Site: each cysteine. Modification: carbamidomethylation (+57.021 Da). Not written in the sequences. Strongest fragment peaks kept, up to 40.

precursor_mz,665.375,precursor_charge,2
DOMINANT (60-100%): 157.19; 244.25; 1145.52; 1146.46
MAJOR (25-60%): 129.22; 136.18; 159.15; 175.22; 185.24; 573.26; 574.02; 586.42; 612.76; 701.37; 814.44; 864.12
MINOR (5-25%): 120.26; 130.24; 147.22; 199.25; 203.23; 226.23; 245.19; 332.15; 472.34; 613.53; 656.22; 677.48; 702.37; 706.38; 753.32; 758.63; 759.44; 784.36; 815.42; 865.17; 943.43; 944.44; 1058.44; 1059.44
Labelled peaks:
m/z 175.22: y1 +R
m/z 586.42: y5
m/z 701.37: y6 +D
m/z 814.44: y7 +L
m/z 943.43: y8 +E
m/z 472.34: y8++
m/z 1058.44: y9 +D
m/z 1145.52: y10 +S
m/z 573.26: y10++
m/z 185.24: b2 +AI
m/z 244.25: a3
m/z 157.19: a2 or y1-H2O
m/z 656.22: parent-H2O++
m/z 702.37: y6 M+1
m/z 944.44: y8 M+1
m/z 1059.44: y9 M+1
m/z 1146.46: y10 M+1
Likeliest peptide: AISDELDALVKR
Match probability: 0.99
Modified residues: none; Molecular formula: C57H100N16O20; Calculated monoisotopic mass: 1328.7300 Da; Bond coverage: 7 of 11; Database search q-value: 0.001; Neutral mass: 1328.735 Da

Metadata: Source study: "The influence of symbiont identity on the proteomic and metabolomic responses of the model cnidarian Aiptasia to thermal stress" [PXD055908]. The sample derives from Exaiptasia diaphana. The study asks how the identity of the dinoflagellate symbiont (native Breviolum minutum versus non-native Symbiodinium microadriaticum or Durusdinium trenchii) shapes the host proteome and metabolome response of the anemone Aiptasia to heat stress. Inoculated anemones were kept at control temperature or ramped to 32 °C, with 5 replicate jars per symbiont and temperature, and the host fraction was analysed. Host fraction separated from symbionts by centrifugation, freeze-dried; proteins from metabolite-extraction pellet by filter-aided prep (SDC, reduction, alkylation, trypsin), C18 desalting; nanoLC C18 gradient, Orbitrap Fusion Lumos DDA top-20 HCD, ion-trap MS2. Sample conditions: material: host tissue fraction (symbionts removed). The peptides come from proteins digested with trypsin. Note that the data were acquired on Orbitrap Fusion Lumos with HCD fragmentation. Fragment masses are of low resolution, good to about 0.5 m/z.